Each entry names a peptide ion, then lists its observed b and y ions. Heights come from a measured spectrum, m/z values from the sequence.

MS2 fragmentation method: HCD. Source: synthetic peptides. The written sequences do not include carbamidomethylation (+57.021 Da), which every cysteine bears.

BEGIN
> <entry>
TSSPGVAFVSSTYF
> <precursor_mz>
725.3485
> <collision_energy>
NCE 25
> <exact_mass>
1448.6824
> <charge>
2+
m/z,norm. int.,Ion
166.086,72,y1
189.087,5,b2
276.119,18,b3
329.150,100,y2
430.193,9,b5
430.197,9,y3
529.262,52,b6
600.299,38,b7
604.261,27,y5
703.330,52,y6
747.367,42,b8
846.436,60,b9
850.398,35,y7
921.435,23,y8
933.468,23,b10
1121.547,10,b12
1174.578,24,y11
END

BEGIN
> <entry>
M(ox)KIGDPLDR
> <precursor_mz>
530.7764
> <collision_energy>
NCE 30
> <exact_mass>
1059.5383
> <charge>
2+
m/z,norm. int.,Ion
175.119,21,y1
276.138,33,b2
290.146,1,y2
389.222,28,b3
446.243,1,b4
457.259,7,y8++
500.283,100,y4
561.270,23,b5
615.310,5,y5
672.331,65,y6
785.415,63,y7
886.434,4,b8
913.510,6,y8
END

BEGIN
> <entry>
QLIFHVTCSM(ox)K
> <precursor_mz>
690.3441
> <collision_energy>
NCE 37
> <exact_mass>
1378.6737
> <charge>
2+
m/z,norm. int.,Ion
147.113,65,y1
242.150,100,b2
294.148,19,y2
355.234,55,b3
381.180,19,y3
439.697,15,y7++
513.231,8,y8++
541.211,7,y4
639.361,7,b5
642.259,48,y5
741.327,36,y6
878.386,30,y7
1025.454,14,y8
END

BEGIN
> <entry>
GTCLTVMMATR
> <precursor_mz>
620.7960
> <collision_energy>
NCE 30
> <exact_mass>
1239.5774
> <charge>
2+
m/z,norm. int.,Ion
159.076,4,b2
175.119,9,y1
276.167,7,y2
319.107,23,b3
347.204,9,y3
432.191,4,b4
478.244,14,y4
541.761,2,y9++
609.285,58,y5
708.353,46,y6
809.401,100,y7
922.485,38,y8
965.425,1,b9
1082.516,12,y9
END

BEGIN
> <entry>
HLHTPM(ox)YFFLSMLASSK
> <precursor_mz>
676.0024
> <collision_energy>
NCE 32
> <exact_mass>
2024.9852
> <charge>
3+
m/z,norm. int.,Ion
147.113,23,y1
234.145,14,y2
245.132,5,b4++
251.150,24,b2
293.658,7,b5++
321.177,62,y3
362.189,9,y7++
367.176,100,b6++
388.209,9,b3
392.214,34,y4
448.708,64,b7++
489.257,31,b4
505.298,23,y5
522.242,34,b8++
595.776,16,b9++
636.339,17,y6
652.318,15,b10++
723.371,79,y7
733.345,20,b6
769.375,5,y13++
836.455,60,y8
896.408,15,b7
983.523,56,y9
1043.477,10,b8
1130.591,16,y10
1190.545,8,b9
1293.655,5,y11
END

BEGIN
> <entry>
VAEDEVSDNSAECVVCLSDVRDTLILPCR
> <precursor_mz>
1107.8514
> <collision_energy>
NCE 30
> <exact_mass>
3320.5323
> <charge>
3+
m/z,norm. int.,Ion
171.113,52,b2
175.119,33,y1
300.155,20,b3
415.182,67,b4
432.202,34,y3
544.225,37,b5
621.853,100,y10++
722.882,20,y12++
859.440,41,y14++
872.502,32,y7
908.974,31,y15++
958.508,20,y16++
1038.524,33,y17++
1138.563,46,y19++
1182.079,22,y20++
1239.101,55,y21++
1242.699,27,y10
1296.614,52,y22++
1340.130,83,y23++
1389.665,35,y24++
1454.186,12,y25++
END

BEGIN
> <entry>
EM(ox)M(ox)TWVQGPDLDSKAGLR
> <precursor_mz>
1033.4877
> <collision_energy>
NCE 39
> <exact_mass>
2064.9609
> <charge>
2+
m/z,norm. int.,Ion
175.119,38,y1
277.085,15,b2
345.224,10,y3
416.262,16,y4
631.389,100,y6
859.500,40,y8
1071.579,25,y10
1128.601,73,y11
1256.659,18,y12
1355.728,33,y13
1541.807,11,y14
END

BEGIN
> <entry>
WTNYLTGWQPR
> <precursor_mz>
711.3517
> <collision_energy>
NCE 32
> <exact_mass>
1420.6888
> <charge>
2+
m/z,norm. int.,Ion
175.119,5,y1
272.172,30,y2
288.134,16,b2
400.230,14,y3
402.177,13,b3
565.241,6,b4
586.310,12,y4
643.331,55,y5
678.325,2,b5
744.379,100,y6
836.394,1,b7
857.463,65,y7
1020.526,31,y8
1022.473,1,b8
1134.569,55,y9
1235.617,22,y10
1247.584,3,b10
END

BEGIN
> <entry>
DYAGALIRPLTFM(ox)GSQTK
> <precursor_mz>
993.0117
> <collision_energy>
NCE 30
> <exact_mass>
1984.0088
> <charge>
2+
m/z,norm. int.,Ion
147.113,17,y1
279.098,18,b2
350.135,7,b3
376.219,6,y3
407.156,10,b4
463.251,8,y4
478.193,32,b5
520.273,10,y5
586.327,18,b11++
591.277,27,b6
667.308,7,y6
704.361,8,b7
818.448,16,y15++
853.967,24,y16++
860.462,62,b8
935.498,100,y17++
1070.599,25,b10
1125.561,31,y10
1171.647,17,b11
1318.715,22,b12
1465.751,8,b13
1609.804,10,b15
END

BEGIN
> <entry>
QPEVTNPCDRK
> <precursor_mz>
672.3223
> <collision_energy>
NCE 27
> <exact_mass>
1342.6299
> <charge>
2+
m/z,norm. int.,Ion
303.214,41,y2
445.711,7,y7++
495.245,20,y8++
559.767,9,y9++
599.269,66,b10++
608.293,35,y10++
675.324,100,y5
789.367,53,y6
890.415,69,y7
989.483,8,y8
1118.526,10,y9
END

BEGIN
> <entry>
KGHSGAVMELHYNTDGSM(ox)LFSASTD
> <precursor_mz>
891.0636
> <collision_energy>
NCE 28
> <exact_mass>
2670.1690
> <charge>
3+
m/z,norm. int.,Ion
134.045,4,y1
235.092,37,y2
322.124,19,y3
480.194,6,y5
655.819,7,b12++
768.382,9,b8
820.878,9,b15++
849.389,13,b16++
892.905,21,b17++
897.425,8,b9
966.422,100,b18++
1022.964,63,b19++
1096.499,33,b20++
1131.488,13,y21++
1140.015,13,b21++
1175.533,13,b22++
END